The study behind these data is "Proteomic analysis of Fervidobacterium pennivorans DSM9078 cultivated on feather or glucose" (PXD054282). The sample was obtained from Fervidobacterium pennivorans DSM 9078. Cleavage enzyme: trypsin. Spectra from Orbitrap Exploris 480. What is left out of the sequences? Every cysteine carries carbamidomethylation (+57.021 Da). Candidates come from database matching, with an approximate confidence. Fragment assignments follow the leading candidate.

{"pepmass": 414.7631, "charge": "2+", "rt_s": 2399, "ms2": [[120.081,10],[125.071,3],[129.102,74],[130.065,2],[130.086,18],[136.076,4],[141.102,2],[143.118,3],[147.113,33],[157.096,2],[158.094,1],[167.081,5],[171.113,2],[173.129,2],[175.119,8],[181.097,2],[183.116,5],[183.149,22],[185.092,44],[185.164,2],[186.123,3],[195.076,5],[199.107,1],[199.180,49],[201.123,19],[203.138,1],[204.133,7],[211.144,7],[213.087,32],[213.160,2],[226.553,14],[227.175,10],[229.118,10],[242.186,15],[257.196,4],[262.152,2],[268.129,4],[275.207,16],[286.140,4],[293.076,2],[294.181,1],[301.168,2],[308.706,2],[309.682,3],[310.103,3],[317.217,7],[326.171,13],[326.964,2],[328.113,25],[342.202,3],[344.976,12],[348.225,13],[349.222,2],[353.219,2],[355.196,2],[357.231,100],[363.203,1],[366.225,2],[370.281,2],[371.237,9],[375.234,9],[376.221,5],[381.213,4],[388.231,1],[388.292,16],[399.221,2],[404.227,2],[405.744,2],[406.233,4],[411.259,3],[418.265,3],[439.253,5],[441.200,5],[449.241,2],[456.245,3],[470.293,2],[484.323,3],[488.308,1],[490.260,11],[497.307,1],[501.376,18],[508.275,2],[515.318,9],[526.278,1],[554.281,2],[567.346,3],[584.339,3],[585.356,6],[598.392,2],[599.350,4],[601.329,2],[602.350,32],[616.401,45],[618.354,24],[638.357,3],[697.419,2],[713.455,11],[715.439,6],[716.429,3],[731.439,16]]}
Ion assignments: 147.113 (y1 +K), 204.133 (y2 +G), 317.217 (y3 +L), 418.265 (y4 +T), 515.318 (y5 +P), 602.350 (y6 +S), 715.439 (y7 +I), 227.175 (b2 +LI), 411.259 (b4 +SP), 129.102 (y1-H2O), 130.086 (y1-NH3), 186.123 (y2-H2O), 201.123 (y4-NH3(2+)), 497.307 (y5-H2O), 584.339 (y6-H2O), 697.419 (y7-H2O), 199.180 (a2), 268.129 (int SPT-H2O), 286.140 (int SPT), 399.221 (int ISPT)
Leading candidate: LISPTLGK
How sure: confident
Precursor error: -0.0 ppm | Matched intensity: 31% | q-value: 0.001 | Species: Fervidobacterium pennivorans | Peptide ends: one end was not made by the enzyme | Residues whose order the peaks leave open: none